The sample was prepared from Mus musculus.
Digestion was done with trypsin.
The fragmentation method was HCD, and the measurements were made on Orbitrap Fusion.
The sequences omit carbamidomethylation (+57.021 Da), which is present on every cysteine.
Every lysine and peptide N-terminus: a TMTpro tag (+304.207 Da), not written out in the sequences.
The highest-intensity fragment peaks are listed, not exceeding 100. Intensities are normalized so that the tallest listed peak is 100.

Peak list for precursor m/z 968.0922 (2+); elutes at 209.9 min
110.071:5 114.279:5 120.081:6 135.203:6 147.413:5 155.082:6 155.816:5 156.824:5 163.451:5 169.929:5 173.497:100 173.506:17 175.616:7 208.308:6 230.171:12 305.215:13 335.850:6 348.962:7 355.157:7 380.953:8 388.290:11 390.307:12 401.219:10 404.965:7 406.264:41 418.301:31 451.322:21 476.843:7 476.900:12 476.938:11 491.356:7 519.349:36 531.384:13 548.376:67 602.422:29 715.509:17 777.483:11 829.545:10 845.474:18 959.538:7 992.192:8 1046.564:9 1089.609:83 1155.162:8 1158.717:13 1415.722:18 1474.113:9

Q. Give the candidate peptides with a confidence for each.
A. IIAINSELTQPK (very high, 99%)

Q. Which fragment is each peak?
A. tag ion (305.215) | a1 (390.307) | b1 (418.301) | y1 (451.322) | b2 (531.384) | y2 (548.376) | b3 (602.422) | b4 (715.509) | y4 (777.483) | b5 (829.545) | y7-NH3 (1089.609) | b8 (1158.717)